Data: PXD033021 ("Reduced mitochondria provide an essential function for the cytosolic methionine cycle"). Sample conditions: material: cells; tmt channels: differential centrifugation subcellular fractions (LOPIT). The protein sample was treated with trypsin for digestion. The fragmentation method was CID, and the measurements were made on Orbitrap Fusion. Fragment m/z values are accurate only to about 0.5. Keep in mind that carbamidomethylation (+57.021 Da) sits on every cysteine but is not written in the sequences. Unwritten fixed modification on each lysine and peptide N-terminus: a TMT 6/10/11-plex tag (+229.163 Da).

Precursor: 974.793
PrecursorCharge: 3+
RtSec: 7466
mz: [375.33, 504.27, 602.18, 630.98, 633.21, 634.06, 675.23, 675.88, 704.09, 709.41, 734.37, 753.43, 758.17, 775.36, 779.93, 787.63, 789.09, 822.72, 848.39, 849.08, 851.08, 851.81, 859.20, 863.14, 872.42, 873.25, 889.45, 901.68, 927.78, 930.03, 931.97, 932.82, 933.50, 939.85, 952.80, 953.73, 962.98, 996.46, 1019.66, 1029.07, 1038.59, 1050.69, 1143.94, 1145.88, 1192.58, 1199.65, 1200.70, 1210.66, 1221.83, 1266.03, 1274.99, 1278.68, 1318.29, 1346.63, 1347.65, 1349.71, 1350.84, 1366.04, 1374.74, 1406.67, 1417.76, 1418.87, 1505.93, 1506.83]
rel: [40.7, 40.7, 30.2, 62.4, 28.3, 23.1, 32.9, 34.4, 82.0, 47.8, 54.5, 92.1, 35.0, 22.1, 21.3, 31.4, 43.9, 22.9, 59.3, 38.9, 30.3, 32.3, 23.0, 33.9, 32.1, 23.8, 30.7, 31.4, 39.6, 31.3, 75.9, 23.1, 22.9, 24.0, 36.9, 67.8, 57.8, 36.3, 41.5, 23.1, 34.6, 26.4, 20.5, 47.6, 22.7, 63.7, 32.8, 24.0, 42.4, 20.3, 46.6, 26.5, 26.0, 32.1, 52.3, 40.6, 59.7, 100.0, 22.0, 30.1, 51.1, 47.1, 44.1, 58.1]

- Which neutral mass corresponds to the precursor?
  Taking the proton mass 1.00728 off the m/z and then multiplying by 3 gives 2921.357 Da.

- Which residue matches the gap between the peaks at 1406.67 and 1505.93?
  gap=99.26; residue=valine (V); residue mass=99.07

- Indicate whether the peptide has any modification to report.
  Yes. Modification entry: oxidation on M14 and oxidation on M16.

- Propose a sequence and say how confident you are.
  WEVNNFTTGAGVAM(+15.99)GM(+15.99)FNTEESIR (prob. 99%)

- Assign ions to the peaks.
  375.33 is y3, 504.27 is y4, 633.21 is y5, 734.37 is y6, 848.39 is y7, 1199.65 is y10, 1346.63 is y11, 1417.76 is y12, 709.41 is y12²⁺, 787.63 is y14²⁺, 822.72 is y15²⁺, 851.81 is y16²⁺, 952.80 is y18²⁺, 872.42 is b5, 1019.66 is b6, 1221.83 is b8, 1278.68 is b9, 1349.71 is b10, 1406.67 is b11, 1505.93 is b12, 753.43 is b12²⁺, 789.09 is b13²⁺, 1145.88 is b19²⁺, 1274.99 is b21²⁺, 1318.29 is b22²⁺, 1374.74 is b23²⁺, 779.93 is b13-H2O²⁺, 1029.07 is b17-H2O²⁺, 1200.70 is y10 isotope, 1418.87 is y12 isotope

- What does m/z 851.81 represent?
  It is y16²⁺ at m/z 851.81: the last 16 residues (GAGVAMGMFNTEESIR), charge 2+.